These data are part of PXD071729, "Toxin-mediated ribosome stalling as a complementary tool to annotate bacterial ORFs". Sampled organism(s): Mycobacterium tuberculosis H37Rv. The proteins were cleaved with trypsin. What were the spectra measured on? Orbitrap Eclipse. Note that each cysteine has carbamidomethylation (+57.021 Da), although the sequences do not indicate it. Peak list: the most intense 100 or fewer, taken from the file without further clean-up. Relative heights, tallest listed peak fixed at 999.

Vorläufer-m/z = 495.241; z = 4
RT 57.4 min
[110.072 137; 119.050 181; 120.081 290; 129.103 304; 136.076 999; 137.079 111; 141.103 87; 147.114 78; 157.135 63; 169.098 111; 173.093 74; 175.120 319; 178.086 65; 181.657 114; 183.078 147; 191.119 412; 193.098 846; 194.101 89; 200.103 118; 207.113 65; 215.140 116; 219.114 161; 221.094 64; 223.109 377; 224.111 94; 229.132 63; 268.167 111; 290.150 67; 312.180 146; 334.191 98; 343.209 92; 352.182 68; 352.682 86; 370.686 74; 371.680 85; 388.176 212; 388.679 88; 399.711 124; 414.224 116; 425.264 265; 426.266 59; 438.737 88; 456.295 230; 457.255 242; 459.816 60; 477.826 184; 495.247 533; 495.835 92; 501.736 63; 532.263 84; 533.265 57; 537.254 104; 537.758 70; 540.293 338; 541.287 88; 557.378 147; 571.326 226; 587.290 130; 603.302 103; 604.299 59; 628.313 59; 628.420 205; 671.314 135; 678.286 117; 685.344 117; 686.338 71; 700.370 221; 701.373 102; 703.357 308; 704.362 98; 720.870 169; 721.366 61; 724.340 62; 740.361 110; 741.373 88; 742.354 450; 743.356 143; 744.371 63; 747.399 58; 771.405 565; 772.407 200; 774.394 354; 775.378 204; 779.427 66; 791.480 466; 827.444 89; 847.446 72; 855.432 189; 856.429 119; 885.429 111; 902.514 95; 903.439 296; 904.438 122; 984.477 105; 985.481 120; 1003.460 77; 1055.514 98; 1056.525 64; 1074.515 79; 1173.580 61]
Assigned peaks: immonium H at 110.072 | immonium Y at 136.076 | immonium Y M+1 at 137.079 | y1 at 175.120 | a2 at 193.098 | a2 M+1 at 194.101 | b2 at 221.094 | y2 at 312.180 | y5^2+ at 352.182 | y3 at 425.264 | y3 M+1 at 426.266 | precursor^4+ at 495.247 | y4 at 540.293 | y5-H2O at 685.344 | y5 at 703.357 | y5 M+1 at 704.362 | y6 at 774.394 | y7-H2O at 885.429 | y7 at 903.439 | y7 M+1 at 904.438
ID: GYGGSSRPEAIEAYDIHR - confident
Mods: none; From protein: Epoxide hydrolase A (ephA, I6YGS0); Residues: 63-80; Protein's organism: Mycobacterium tuberculosis; Precursor neutral mass: 1976.935 Da; Stretches of unproven order: G1-Y2, G3-I11
Looks chimeric with: AFAEDLPAR, charge 2, m/z 495.26; its peaks: b2 at 219.114 | b3 at 290.150 | y3 at 343.209 | y4 at 456.295 | y5 at 571.326 | y6 at 700.370 | y7 at 771.405